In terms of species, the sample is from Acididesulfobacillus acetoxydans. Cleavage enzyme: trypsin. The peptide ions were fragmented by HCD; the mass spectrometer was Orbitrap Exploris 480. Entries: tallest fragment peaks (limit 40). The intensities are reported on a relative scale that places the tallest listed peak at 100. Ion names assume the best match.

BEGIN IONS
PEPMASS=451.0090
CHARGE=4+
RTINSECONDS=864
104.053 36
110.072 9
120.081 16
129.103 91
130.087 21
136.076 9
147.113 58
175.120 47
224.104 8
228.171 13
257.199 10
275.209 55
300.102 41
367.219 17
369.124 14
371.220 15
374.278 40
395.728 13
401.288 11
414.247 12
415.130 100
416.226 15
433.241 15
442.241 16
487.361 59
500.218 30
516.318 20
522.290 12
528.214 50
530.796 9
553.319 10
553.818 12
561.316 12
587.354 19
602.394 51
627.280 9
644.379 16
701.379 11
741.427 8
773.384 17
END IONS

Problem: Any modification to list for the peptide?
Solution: No, none.

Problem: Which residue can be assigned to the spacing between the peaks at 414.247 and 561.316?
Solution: Observed 147.069, residue mass 147.068, matched to phenylalanine (F).

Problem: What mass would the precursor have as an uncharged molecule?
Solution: Mass (neutral) 1800.007 Da, computed as (m/z − 1.00728) × 4.

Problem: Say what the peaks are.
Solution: 175.120 (y1+ +R), 401.288 (y3+ +II), 516.318 (y4+ +D), 587.354 (y5+ +A), 644.379 (y6+ +G), 741.427 (y7+ +P), 371.220 (y7++), 414.247 (b4+), 561.316 (b5+ +F), 530.796 (b9++), 120.081 (b2-NH3++), 522.290 (b9-NH3++)

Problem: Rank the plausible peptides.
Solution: RVSAFKEKNPGADIIR [confident]

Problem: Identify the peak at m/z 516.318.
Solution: At m/z 516.318 the ion is y4+, which denotes the last 4 residues (DIIR), charge 1+.

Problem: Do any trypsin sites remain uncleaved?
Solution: Missed cleavages: 3; C-terminal to R1, K6 and K8.

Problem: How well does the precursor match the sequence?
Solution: Theoretical m/z = 451.0074, thus error = +3.5 ppm.

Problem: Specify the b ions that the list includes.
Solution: b4, b5 and b9.